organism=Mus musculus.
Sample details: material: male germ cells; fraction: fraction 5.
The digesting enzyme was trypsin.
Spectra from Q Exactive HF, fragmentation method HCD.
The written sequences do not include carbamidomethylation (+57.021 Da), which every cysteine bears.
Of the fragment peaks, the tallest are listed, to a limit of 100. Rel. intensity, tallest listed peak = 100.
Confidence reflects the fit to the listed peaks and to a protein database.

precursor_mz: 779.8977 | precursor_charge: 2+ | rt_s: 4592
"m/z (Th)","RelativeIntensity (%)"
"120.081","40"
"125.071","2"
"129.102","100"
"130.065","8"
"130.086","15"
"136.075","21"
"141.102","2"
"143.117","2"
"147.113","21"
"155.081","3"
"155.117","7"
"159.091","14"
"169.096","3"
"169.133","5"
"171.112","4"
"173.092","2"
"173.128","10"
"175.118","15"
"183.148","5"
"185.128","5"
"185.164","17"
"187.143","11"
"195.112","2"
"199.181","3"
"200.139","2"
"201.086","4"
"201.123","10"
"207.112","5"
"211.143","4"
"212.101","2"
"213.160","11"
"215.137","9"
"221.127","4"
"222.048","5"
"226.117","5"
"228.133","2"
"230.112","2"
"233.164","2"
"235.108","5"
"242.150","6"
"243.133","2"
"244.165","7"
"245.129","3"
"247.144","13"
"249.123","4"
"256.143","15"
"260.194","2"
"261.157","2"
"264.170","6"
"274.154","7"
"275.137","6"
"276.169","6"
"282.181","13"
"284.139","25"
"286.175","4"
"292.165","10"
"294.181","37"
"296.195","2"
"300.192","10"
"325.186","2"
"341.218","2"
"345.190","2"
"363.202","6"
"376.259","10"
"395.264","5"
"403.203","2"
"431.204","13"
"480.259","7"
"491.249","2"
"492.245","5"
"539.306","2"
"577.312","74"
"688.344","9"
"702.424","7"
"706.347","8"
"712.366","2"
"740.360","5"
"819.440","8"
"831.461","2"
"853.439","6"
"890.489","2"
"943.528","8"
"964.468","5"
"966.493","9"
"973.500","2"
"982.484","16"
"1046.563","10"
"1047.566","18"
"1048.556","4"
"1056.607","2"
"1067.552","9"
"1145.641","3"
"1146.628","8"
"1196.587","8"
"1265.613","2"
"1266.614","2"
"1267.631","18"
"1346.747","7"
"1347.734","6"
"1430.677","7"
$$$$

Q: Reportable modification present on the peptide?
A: The answer is no.

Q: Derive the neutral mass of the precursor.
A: 1557.781 Da, calculated as (m/z − 1.00728) × 2.

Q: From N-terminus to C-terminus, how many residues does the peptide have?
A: 12 residues long.

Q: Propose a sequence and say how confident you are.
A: KYAETFLEPWFK, firm

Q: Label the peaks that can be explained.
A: 120.081 = Imm-F, 129.102 = y1-H2O, 130.086 = y1-NH3, 136.075 = Imm-Y, 147.113 = y1, 159.091 = Imm-W, 173.092 = int AE-CO, 201.086 = int AE, 207.112 = int YA-CO, 215.137 = int LE-CO, 221.127 = int TF-CO, 233.164 = int FL-CO, 235.108 = int YA, 243.133 = int LE, 249.123 = int TF, 256.143 = int PW-CO, 261.157 = int FL, 264.170 = a2, 274.154 = b2-H2O, 275.137 = b2-NH3, 276.169 = y2-H2O, 284.139 = int PW, 292.165 = b2, 294.181 = y2, 345.190 = b3-H2O, 363.202 = b3, 431.204 = int PWF, 480.259 = y3, 491.249 = int ETFL, 492.245 = b4, 577.312 = y4, 688.344 = y5-H2O, 706.347 = y5, 712.366 = a6, 740.360 = b6, 819.440 = y6, 853.439 = b7, 964.468 = b8-H2O, 982.484 = b8, 1067.552 = y8, 1196.587 = y9, 1265.613 = b10, 1266.614 = b10 iso1, 1267.631 = y10

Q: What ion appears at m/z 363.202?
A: m/z 363.202 corresponds to b3, i.e. the first 3 residues (KYA), charge 1+.